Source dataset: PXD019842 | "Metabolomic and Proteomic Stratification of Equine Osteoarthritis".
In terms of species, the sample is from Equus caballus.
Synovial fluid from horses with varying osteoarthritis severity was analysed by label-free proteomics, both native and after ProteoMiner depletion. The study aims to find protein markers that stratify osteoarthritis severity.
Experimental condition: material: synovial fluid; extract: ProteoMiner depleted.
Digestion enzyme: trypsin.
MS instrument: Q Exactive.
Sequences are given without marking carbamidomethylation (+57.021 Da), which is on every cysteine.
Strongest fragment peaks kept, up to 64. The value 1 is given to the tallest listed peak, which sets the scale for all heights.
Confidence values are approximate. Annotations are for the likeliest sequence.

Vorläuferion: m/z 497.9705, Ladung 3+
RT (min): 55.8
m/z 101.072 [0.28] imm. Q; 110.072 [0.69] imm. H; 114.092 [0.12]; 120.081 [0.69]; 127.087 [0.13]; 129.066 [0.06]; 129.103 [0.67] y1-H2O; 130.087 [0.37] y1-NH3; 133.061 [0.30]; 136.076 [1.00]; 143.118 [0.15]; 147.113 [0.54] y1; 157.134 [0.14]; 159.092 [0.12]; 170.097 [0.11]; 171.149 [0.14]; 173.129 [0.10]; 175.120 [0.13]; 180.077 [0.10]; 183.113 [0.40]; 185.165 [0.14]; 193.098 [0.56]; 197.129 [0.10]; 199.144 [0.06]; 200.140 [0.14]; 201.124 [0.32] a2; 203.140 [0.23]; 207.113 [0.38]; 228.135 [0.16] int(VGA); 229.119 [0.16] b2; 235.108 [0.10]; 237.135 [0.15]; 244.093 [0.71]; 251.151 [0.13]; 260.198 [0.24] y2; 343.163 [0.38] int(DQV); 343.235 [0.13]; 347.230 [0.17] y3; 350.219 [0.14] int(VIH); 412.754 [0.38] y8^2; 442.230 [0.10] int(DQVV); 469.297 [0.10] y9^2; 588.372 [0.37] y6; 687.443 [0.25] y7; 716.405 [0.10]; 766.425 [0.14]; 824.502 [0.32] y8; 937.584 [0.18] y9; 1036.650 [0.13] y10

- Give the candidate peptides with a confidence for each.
  LDQVVIHVGALSLK
Estimated probability: 0.99

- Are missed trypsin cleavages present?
  No.